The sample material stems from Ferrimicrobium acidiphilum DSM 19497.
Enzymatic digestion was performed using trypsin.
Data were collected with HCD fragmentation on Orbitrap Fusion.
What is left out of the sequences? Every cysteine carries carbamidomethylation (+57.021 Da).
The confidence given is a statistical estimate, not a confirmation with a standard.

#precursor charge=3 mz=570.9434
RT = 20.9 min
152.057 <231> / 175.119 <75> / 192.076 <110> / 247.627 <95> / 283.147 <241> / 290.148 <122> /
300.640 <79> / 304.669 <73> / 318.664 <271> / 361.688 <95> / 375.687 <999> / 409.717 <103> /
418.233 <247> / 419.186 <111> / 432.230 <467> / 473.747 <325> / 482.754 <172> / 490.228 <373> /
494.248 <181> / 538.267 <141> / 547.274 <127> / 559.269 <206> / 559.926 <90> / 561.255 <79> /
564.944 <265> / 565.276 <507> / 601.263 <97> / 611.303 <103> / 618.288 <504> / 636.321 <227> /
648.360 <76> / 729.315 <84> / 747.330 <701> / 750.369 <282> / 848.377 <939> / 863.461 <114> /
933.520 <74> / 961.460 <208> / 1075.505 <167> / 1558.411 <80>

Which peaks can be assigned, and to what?
y1 +R: 175.119
y2 +N(deam): 290.148
y3 +E: 419.186
y4 +A: 490.228
y5 +Q: 618.288
y6 +Q(deam): 747.330
y7 +T: 848.377
y8 +L: 961.460
y9 +N: 1075.505
b4: 494.248
b4++: 247.627
b5++ +A: 283.147
b6 +A: 636.321
b6++: 318.664
b7 +N: 750.369
b7++: 375.687
b8 +L: 863.461
b8++: 432.230
b9++ +T: 482.754
b10++ +Q(deam): 547.274
b11++ +Q: 611.303
y5-NH3: 601.263
y5-H2O++: 300.640
y6-H2O: 729.315
b9-H2O++: 473.747
b10-H2O++: 538.267
parent-H2O+++: 564.944
parent-H2O+++ isotope: 565.276

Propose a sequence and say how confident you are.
{"AREHAANLTQ(deam)QAEN(deam)R": "99%"}

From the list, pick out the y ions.
y1, y2, y3, y4, y5, y6, y7, y8 and y9.

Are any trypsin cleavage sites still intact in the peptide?
1, C-terminal to R2.